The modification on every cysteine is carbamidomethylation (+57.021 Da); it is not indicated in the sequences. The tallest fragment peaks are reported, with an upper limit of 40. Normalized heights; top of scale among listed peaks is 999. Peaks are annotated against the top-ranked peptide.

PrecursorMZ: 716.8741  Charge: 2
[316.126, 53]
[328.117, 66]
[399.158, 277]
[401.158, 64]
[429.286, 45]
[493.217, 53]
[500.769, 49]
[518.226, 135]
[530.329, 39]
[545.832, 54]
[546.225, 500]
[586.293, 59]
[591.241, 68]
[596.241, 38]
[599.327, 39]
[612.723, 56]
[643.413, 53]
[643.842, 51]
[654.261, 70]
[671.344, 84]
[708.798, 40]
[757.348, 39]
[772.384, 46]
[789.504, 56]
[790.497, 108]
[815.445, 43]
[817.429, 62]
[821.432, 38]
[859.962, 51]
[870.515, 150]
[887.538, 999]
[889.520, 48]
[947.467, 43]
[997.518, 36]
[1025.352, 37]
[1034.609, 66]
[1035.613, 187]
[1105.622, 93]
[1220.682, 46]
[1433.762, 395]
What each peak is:
530.329 y5
643.413 y6
790.497 y7
887.538 y8
1034.609 y9
1105.622 y10
1220.682 y11
328.117 b3
399.158 b4
546.225 b5
870.515 y8-NH3
518.226 a5
Top hit: DPDAFPFIVLGNK
Confidence: 0.99
PTMs: none; Formula: C68H101N15O19; Theoretical neutral mass: 1431.7398 Da; Precursor mass error: -4.3 ppm; Cleavages seen: 7 of 12; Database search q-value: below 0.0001; Precursor neutral mass: 1431.734 Da; Residues the ladder does not order: D1-P2, V9-K13

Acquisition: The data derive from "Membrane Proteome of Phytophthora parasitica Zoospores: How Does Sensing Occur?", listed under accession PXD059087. Material from Phytophthora nicotianae was analysed. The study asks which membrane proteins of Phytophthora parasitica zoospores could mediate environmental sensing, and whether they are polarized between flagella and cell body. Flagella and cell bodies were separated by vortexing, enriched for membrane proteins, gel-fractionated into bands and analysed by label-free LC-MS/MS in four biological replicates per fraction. Sample details: material: zoospore flagella membrane fraction; time: zoospore stage; medium: V8 liquid medium, then 2% water agar for 7 days, zoospores released in water; extract: membrane-enriched (Mem-PER), SDS-PAGE gel band in-gel tryptic digest. Digestion enzyme: trypsin. The mass spectrometer used for acquisition was timsTOF Pro.